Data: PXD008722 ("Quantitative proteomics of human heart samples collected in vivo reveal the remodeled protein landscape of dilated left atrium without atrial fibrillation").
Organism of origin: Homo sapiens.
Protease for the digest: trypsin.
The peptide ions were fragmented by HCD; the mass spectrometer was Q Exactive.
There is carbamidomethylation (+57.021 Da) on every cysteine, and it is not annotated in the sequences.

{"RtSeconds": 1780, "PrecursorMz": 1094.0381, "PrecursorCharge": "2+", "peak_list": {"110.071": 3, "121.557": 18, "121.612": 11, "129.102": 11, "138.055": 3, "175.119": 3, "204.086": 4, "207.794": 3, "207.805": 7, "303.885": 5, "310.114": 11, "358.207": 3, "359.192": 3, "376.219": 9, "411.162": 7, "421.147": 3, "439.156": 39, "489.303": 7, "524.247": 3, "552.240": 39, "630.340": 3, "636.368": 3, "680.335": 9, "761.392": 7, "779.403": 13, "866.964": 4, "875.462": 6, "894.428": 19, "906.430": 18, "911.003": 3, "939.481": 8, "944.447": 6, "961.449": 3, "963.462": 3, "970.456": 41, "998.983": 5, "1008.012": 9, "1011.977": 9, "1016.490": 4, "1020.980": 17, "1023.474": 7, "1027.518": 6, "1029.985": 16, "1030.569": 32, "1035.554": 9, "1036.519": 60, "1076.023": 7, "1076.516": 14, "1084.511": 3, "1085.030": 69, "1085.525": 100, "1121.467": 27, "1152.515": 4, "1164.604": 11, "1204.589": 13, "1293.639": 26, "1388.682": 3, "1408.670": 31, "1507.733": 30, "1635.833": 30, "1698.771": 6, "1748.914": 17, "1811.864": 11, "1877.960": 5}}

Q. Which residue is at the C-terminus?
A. That is lysine (K).

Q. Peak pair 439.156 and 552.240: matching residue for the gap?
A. A difference of 113.084 is observed; it matches leucine or isoleucine (L/I), residue mass 113.084.

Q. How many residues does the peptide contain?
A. Peptide length = 18 residues.

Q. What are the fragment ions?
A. 110.07 immonium H, 129.10 y1-H2O, 310.11 b3, 358.21 y3-H2O, 359.19 y3-NH3, 376.22 y3, 411.16 a4, 421.15 b4-H2O, 439.16 b4, 489.30 y4, 524.25 a5, 552.24 b5, 636.37 y5, 680.34 b6, 761.39 b7-H2O, 779.40 b7, 894.43 b8, 906.43 b15^2+, 939.48 y15^2+, 961.45 b16-H2O^2+, 970.46 b16^2+, 1008.01 y16^2+, 1011.98 b17-H2O^2+, 1020.98 b17^2+, 1023.47 b9, 1027.52 y17-H2O^2+, 1035.55 y8, 1036.52 y17^2+, 1085.03 precursor-H2O^2+, 1085.53 precursor-NH3^2+, 1152.52 b10, 1164.60 y9, 1293.64 y10, 1408.67 y11, 1507.73 y12, 1635.83 y13, 1698.77 b14, 1748.91 y14, 1811.86 b15, 1877.96 y15

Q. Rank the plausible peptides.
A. N(+0.98)GHEIKVDEERENFLQTK (confidence 99%)

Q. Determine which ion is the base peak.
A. Ion: precursor-NH3^2+. m/z: 1085.525. Corresponds to the whole peptide after loss of ammonia.

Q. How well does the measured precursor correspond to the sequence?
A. Expected m/z 1094.0375; deviation +0.6 ppm.